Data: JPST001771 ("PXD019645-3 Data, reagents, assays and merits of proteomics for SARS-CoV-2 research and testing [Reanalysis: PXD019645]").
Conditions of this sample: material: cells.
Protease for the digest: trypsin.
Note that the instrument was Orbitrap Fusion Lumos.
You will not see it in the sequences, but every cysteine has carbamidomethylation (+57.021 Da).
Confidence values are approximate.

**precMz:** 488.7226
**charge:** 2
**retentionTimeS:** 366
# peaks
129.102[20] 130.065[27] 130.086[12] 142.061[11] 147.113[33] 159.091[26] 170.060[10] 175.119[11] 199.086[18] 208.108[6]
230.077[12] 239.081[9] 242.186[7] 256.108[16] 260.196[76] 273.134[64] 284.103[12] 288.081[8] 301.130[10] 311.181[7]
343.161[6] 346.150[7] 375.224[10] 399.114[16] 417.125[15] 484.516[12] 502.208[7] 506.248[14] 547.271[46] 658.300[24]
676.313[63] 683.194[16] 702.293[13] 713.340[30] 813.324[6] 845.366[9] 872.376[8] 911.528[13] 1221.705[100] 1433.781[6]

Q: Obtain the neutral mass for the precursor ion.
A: It comes to 975.431 Da, via (m/z − 1.00728) × 2.

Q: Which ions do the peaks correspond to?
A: {"y1-H2O": 129.102, "y1-NH3": 130.086, "y1": 147.113, "immonium W": 159.091, "y2-H2O": 242.186, "y2": 260.196, "a2": 273.134, "b2-NH3": 284.103, "int(GDD)": 288.081, "b2": 301.130, "y3": 375.224, "int(EGDD)": 417.125, "y5": 547.271, "y6-H2O": 658.300, "y6": 676.313, "y7-NH3": 845.366}

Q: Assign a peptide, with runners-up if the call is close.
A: NWEGDDIK, 99%